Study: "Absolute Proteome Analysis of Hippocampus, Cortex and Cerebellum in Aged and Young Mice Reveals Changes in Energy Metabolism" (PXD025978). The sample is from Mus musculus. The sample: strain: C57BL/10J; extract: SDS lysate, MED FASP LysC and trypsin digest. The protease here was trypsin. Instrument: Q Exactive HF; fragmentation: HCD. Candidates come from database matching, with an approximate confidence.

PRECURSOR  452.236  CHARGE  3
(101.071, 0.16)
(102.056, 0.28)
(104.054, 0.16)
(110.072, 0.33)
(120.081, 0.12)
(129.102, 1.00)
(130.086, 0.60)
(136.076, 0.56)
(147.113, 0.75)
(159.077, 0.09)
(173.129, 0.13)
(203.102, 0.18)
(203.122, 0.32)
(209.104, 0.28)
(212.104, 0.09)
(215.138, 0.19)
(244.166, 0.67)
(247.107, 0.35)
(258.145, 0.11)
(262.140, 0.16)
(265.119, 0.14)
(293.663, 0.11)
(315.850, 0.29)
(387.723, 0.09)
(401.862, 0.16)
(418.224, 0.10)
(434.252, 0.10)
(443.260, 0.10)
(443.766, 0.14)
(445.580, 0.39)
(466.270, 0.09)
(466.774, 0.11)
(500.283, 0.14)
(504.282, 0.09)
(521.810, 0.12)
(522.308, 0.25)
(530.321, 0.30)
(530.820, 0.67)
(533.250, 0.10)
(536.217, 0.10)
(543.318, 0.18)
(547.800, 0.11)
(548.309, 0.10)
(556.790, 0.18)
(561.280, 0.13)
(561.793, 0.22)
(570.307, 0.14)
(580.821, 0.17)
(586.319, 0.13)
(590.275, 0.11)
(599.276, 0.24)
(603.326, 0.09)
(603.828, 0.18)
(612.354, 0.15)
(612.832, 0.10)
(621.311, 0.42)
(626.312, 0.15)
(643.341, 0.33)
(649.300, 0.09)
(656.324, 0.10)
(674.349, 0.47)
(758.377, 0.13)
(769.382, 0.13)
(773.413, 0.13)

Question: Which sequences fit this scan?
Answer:
- LERTPN[+0.9840]GPNIDK: confident

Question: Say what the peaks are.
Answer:
102.056 → immonium E
129.102 → y1-H2O
130.086 → y1-NH3
147.113 → y1
215.138 → a2
262.140 → y2
293.663 → y5^2+
500.283 → b4
556.790 → y10^2+
586.319 → y5
621.311 → y11^2+
626.312 → y6-NH3
643.341 → y6
769.382 → b7

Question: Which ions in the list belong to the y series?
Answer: y1, y2, y5, y6, y10 and y11.